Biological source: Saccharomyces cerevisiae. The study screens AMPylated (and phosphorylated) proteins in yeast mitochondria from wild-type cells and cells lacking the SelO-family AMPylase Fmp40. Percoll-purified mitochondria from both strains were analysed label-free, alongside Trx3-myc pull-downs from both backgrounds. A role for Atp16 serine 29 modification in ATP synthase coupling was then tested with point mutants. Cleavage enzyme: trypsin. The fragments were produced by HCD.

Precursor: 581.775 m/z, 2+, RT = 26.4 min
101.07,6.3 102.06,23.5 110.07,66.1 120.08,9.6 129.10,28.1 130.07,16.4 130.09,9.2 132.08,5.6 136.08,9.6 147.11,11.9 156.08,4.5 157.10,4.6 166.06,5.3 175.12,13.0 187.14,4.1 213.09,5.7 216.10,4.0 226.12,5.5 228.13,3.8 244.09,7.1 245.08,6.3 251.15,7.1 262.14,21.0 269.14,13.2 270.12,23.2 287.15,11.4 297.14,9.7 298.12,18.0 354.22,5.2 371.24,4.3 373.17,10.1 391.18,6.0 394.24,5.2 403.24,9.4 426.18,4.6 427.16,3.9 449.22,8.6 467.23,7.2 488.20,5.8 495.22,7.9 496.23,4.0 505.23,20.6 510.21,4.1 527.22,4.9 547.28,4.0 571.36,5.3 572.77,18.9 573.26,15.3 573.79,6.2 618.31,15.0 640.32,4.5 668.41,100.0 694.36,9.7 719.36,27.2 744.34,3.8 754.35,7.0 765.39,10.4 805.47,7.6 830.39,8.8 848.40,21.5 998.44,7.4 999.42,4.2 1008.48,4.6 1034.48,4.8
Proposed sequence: QWETLNEDK (99%)
Modified residues: none | Elemental formula: C50H75N13O19 | Matched intensity: 44% | Backbone bonds with an ion: 8 of 8 | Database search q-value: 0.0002 | From protein: rRNA methyltransferase 1, mitochondrial (MRM1, P25270) | Residues: 48-56 | Species: Saccharomyces cerevisiae | Measured neutral mass: 1161.535 Da | Stretches of unproven order: none
Interpreted peaks: 101.07 -> a1, 102.06 -> imm E, 129.10 -> y1-H2O, 130.09 -> y1-NH3, 147.11 -> y1, 262.14 -> y2, 287.15 -> a2, 297.14 -> b2-H2O, 298.12 -> b2-NH3, 373.17 -> y3-H2O, 391.18 -> y3, 426.18 -> b3-H2O, 427.16 -> b3-NH3, 488.20 -> y4-NH3, 505.23 -> y4, 527.22 -> b4-H2O, 572.77 -> p-H2O^2+, 573.26 -> p-NH3^2+, 618.31 -> y5, 640.32 -> b5-H2O, 719.36 -> y6, 754.35 -> b6-H2O, 830.39 -> y7-H2O, 848.40 -> y7, 998.44 -> b8-H2O, 999.42 -> b8-NH3, 1034.48 -> y8